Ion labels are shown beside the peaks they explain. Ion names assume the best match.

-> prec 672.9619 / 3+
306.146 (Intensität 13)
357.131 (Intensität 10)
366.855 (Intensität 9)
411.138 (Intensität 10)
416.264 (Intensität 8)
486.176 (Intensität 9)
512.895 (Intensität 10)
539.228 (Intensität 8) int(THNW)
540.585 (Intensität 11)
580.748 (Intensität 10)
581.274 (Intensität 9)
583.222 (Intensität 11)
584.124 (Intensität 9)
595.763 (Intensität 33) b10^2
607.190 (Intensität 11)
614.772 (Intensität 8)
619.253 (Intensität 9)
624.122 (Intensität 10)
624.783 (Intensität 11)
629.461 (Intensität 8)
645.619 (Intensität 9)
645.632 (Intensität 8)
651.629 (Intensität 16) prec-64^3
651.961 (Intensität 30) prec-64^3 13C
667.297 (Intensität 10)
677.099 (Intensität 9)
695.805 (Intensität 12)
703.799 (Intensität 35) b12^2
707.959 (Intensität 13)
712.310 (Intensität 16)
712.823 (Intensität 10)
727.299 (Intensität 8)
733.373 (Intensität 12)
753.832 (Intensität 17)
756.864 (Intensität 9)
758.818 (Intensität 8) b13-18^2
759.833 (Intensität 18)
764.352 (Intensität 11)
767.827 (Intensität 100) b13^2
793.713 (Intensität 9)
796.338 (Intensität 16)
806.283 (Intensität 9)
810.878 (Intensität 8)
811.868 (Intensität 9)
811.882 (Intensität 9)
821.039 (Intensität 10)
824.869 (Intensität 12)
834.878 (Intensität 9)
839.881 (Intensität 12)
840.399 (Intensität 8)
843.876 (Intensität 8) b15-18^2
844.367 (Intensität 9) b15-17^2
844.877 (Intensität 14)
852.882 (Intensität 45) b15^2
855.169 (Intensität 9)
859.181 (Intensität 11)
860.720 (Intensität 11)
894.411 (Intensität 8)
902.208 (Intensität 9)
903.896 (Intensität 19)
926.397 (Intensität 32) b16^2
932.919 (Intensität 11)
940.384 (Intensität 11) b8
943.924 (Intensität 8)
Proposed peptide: EGSTHNWQHITDQIGM(+15.99)F
Est. probability: 80%

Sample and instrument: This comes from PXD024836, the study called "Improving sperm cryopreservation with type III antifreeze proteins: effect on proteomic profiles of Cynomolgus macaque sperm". Recorded for this sample: organism: Macaca fascicularis; material: sperm. Protease: trypsin. The instrument in this experiment was timsTOF Pro.